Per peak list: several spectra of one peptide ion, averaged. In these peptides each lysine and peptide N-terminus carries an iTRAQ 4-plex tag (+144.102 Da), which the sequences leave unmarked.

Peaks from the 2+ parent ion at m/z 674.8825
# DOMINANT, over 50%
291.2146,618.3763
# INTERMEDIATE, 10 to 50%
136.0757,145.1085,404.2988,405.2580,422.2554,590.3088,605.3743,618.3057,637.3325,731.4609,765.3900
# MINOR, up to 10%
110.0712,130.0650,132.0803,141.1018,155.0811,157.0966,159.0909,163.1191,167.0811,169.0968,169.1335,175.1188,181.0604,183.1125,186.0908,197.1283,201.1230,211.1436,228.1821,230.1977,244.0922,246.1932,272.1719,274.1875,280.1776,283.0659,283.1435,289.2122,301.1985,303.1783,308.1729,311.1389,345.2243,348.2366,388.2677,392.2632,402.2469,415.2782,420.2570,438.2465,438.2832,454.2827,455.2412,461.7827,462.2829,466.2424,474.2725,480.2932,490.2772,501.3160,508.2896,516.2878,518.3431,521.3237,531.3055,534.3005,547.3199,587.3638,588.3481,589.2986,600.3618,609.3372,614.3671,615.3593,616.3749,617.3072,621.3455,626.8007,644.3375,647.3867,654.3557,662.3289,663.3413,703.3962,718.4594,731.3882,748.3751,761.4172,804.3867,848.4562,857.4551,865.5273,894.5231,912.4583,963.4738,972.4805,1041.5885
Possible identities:
#1 YFYLPVMK 0.99
Theoretical neutral mass: 1347.7505 Da
Peak annotations: 136.0757 (imm Y), 145.1085 (intact tag), 169.1335 (int PV-CO), 197.1283 (int PV), 211.1436 (int LP), 274.1875 (y(1)-NH3), 280.1776 (a(1)), 283.1435 (int FY-CO), 291.2146 (y(1)), 308.1729 (b(1)), 311.1389 (int FY), 422.2554 (y(2)), 455.2412 (b(2)), 521.3237 (y(3)), 590.3088 (a(3)), 600.3618 (y(4)-H2O), 618.3057 (b(3)), 618.3763 (y(4)), 703.3962 (a(4)), 731.3882 (b(4)), 731.4609 (y(5)), 894.5231 (y(6)), 1041.5885 (y(7))

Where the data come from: Sampled organism(s): Plasmodium falciparum. The peptide ions were fragmented by HCD.